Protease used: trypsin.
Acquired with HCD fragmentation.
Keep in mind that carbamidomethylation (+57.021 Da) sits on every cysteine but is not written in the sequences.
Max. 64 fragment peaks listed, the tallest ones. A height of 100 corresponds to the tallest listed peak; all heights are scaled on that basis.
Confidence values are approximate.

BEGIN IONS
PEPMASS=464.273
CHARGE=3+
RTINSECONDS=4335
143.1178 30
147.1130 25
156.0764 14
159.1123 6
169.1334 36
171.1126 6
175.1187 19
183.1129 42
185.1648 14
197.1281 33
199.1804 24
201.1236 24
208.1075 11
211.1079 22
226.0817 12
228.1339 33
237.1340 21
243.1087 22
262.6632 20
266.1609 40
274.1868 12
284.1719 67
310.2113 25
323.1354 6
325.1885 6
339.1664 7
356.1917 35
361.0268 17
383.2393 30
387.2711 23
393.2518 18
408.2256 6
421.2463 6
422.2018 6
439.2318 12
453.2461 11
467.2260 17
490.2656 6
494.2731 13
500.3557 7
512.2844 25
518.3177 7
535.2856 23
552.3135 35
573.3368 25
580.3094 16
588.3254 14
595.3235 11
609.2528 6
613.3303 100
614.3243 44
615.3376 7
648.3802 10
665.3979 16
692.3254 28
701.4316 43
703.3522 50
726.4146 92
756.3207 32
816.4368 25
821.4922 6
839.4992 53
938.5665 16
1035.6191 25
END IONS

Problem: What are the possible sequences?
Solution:
* LNQPVIITEVHK 99%

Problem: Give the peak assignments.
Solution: 147.1130 (y1), 284.1719 (y2), 383.2393 (y3), 512.2844 (y4), 613.3303 (y5), 726.4146 (y6), 839.4992 (y7), 938.5665 (y8), 1035.6191 (y9), 518.3177 (y9^2), 228.1339 (b2), 356.1917 (b3), 453.2461 (b4), 552.3135 (b5), 665.3979 (b6), 266.1609 (y2-H2O), 494.2731 (y4-H2O), 595.3235 (y5-H2O), 821.4922 (y7-H2O), 573.3368 (y10-H2O^2), 211.1079 (b2-NH3), 339.1664 (b3-NH3), 535.2856 (b5-NH3), 169.1334 (PV-CO internal), 197.1281 (PV internal), 237.1340 (VH internal), 243.1087 (NQ internal), 310.2113 (PVI internal), 325.1885 (QPV internal), 439.2318 (NQPV internal), 467.2260 (TEVH internal)

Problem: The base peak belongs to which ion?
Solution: The m/z 613.3303 peak is y5, meaning the last 5 residues (TEVHK), charge 1+.

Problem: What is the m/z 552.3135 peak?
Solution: The ion b5 gives the peak at m/z 552.3135; it corresponds to the first 5 residues (LNQPV), charge 1+.

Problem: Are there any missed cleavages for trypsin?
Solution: None present.